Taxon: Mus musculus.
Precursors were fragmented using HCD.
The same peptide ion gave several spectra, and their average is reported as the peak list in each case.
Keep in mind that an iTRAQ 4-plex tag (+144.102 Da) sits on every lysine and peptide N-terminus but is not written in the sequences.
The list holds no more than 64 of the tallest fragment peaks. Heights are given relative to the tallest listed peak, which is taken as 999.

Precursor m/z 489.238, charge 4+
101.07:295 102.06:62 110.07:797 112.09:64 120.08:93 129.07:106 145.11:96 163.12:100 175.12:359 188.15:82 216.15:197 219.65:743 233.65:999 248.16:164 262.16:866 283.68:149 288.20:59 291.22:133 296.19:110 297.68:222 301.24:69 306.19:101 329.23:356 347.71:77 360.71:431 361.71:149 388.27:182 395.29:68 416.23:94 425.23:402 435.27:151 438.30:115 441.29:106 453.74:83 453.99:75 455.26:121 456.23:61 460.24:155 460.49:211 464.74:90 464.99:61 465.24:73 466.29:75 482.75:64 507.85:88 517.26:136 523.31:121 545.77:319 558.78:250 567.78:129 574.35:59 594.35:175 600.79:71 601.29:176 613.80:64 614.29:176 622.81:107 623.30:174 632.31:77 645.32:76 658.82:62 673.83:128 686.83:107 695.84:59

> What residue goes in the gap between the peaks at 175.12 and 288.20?
The interval measures 113.08 and matches leucine or isoleucine (L/I), residue mass 113.08.

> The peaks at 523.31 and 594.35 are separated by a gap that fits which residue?
The gap comes to 71.04. The residue that fits is alanine (A), residue mass 71.04.

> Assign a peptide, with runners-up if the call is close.
ALHGAQTS[Phospho]DEERFLR
Confidence in the match: 90%
Could also be: ALHGAQT[Phospho]SDEERFLR (10%)
Positional isomers that this scan does not fully resolve.

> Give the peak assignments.
Imm-Q 101.07; Imm-E 102.06; Imm-H 110.07; Imm-R-NH3 112.09; Imm-F 120.08; internal-GA 129.07; cleaved tag 145.11; y1 175.12; a1 188.15; b1 216.15; b3(2+) 233.65; b4(2+) 262.16; y2 288.20; y4(2+) 296.19; b5(2+) 297.68; a2 301.24; b2 329.23; y5(2+) 360.71; b6(2+) 361.71; y6-H2O(2+) 416.23; y6(2+) 425.23; y3 435.27; a3 438.30; precursor-H3PO4(4+) 464.74; precursor-H3PO4(4+) 13C 464.99; precursor-H3PO4(4+) 13C2 465.24; b3 466.29; y7(2+) 482.75; y8-H3PO4(2+) 517.26; b4 523.31; y9-H3PO4(2+) 567.78; y4-NH3 574.35; b5 594.35; y12-H3PO4(2+) 695.84

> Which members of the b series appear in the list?
b1, b2, b3, b4, b5 and b6.

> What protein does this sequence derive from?
SRA stem-loop-interacting RNA-binding protein, mitochondrial (Slirp, Q9D8T7), residues 98 to 112.

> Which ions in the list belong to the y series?
y1, y2, y3, y4, y5, y6 and y7.

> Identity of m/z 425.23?
For m/z 425.23, the assignment is y6(2+): the last 6 residues (EERFLR), charge 2+.